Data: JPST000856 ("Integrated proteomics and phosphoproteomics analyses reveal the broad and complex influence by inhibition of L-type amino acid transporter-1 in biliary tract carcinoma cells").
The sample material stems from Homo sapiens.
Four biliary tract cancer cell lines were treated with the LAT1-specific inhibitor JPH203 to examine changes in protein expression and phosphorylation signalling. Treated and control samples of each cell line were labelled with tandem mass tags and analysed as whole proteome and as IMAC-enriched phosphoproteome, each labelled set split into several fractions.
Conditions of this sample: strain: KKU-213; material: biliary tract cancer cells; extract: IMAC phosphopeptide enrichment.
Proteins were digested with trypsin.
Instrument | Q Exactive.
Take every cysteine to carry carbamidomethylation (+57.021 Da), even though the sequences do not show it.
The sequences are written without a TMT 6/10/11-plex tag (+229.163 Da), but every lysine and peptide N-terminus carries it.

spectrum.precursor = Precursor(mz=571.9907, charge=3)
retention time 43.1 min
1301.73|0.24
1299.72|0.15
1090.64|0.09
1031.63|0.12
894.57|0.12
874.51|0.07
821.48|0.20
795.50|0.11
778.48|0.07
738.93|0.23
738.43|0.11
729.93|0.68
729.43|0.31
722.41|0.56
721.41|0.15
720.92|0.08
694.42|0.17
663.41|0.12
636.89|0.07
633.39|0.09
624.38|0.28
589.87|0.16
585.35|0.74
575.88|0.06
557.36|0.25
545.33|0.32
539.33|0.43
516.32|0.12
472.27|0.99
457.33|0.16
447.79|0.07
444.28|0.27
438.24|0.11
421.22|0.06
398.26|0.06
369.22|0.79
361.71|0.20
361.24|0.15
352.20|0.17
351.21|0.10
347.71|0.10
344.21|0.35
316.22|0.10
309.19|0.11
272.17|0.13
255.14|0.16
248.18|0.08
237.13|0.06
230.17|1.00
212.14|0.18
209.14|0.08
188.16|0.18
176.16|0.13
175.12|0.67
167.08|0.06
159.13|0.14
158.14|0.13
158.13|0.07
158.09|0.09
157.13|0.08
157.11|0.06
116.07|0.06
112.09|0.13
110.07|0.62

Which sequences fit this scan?
NQIHVKS[Phospho]PPR
Estimated confidence: high, 99%

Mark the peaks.
230.17 (intact tag) | 472.27 (b(2)) | 369.22 (y(3)) | 585.35 (b(3)) | 175.12 (y(1)) | 110.07 (immonium H) | 722.41 (b(4)) | 539.33 (parent-H3PO4+++) | 344.21 (b(1)) | 624.38 (b(7)-H3PO4++) | 444.28 (a(2)) | 557.36 (a(3)) | 361.71 (b(4)++) | 821.48 (b(5)) | 694.42 (a(4)) | 352.20 (y(3)-NH3) | 457.33 (int(VK)) | 589.87 (b(6)++) | 255.14 (y(2)-NH3) | 112.09 (immonium R-NH3) | 272.17 (y(2)) | 1031.63 (y(7)-H3PO4) | 894.57 (y(6)-H3PO4) | 516.32 (y(7)-H3PO4++) | 795.50 (y(5)-H3PO4) | 438.24 (y(4)-H3PO4) | 316.22 (a(1)) | 351.21 (y(3)-H2O) | 158.09 (y(1)-NH3) | 209.14 (int(HV-CO)) | 636.89 (y(9)-H3PO4++) | 447.79 (y(6)-H3PO4++) | 157.11 (y(1)-H2O) | 237.13 (int(HV)) | 398.26 (y(5)-H3PO4++)

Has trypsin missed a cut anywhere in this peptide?
The chain stayed uncut after K6, which makes 1.

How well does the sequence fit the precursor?
The mass error is +0.6 ppm, as the calculated m/z is 571.9904.